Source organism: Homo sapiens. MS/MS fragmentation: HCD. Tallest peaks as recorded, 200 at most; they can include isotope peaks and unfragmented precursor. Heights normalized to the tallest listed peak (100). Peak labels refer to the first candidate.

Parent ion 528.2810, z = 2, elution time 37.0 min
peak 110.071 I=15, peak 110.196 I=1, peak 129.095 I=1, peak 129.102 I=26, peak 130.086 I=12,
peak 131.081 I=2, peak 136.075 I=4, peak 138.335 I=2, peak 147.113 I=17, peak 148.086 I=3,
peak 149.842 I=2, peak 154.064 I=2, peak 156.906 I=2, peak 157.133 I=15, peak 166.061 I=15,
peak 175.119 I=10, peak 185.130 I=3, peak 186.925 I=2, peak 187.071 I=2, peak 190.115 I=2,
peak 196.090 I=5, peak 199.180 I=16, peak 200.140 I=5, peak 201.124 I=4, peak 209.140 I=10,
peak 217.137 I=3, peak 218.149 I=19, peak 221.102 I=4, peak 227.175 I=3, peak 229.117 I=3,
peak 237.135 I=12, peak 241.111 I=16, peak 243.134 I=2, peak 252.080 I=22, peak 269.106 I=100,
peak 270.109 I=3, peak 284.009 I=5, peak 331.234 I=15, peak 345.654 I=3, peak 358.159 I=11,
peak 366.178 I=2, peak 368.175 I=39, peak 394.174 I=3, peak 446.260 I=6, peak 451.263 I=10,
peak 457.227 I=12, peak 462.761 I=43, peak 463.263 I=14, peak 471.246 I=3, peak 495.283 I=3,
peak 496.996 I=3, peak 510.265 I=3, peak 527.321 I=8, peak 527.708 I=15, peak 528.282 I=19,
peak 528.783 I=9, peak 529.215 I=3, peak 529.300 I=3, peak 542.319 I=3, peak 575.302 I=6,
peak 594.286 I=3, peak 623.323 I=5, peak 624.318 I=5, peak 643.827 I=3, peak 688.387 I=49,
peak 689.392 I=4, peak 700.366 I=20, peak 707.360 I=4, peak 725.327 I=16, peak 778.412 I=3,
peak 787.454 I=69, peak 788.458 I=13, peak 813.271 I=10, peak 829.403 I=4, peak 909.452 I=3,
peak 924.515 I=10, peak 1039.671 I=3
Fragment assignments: 147.113 = y1, 218.149 = y2, 331.234 = y3, 446.260 = y4, 575.302 = y5, 688.387 = y6, 787.454 = y7, 924.515 = y8, 462.761 = y8(2+), 269.106 = b2, 368.175 = b3, 725.327 = b6, 909.452 = b8, 129.102 = y1-H2O, 130.086 = y1-NH3, 200.140 = y2-H2O, 201.124 = y2-NH3, 241.111 = a2, 528.282 = p(2+), 157.133 = int IA-CO, 185.130 = int IA, 209.140 = int HV-CO, 229.117 = int DI, 237.135 = int HV, 243.134 = int LE, 358.159 = int LED, 457.227 = int VLED, 471.246 = int LEDI, 110.071 = imm(H), 270.109 = b2 iso1, 463.263 = y8(2+) iso1, 528.783 = p(2+) iso1, 689.392 = y6 iso1, 788.458 = y7 iso1
Putative IDs:
- MHVLEDIAK: 99%
Chemical formula: C46H78N12O14S | Calculated monoisotopic mass: 1054.5481 Da | Share of listed intensity explained: 73% | Taxon: Homo sapiens | Neutral mass: 1054.547 Da